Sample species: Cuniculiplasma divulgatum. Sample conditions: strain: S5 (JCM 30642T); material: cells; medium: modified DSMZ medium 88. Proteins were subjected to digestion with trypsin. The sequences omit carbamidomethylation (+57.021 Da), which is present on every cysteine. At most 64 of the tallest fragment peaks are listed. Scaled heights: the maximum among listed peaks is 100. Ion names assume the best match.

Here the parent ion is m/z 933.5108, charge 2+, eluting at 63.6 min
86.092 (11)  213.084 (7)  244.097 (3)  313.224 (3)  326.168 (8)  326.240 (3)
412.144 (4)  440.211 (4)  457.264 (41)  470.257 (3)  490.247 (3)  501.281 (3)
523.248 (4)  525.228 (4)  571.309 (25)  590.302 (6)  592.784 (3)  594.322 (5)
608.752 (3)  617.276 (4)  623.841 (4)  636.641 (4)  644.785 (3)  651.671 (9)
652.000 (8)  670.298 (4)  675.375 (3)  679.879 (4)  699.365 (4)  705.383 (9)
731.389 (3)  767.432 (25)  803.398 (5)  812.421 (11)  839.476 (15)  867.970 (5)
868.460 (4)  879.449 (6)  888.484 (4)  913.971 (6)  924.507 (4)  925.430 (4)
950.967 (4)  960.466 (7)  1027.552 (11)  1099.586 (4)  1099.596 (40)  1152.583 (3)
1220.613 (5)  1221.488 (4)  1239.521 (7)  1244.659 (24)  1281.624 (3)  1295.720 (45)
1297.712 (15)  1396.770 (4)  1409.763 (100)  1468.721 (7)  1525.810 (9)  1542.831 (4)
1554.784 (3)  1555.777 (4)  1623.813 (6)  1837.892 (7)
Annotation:
- 457.264: y4
- 470.257: b5
- 571.309: y5
- 590.302: b11-NH3 2+
- 705.383: b13 2+
- 767.432: y7
- 839.476: b8
- 867.970: b16 2+
- 924.507: precursor-H2O 2+
- 1027.552: y9
- 1099.586: b10
- 1295.720: b12
- 1297.712: y11
- 1396.770: y12
- 1409.763: b13
- 1525.810: y13
Putative IDs:
#1 VGAIEVNRPYPVNPDIL (0.99)
Modifications: none
Chemical formula: C85H136N22O25
Monoisotopic mass: 1865.0047 Da
Explained intensity: 53%
Backbone bonds with an ion: 8 of 16
Precursor neutral mass: 1865.007 Da
Specificity: one end was not made by the enzyme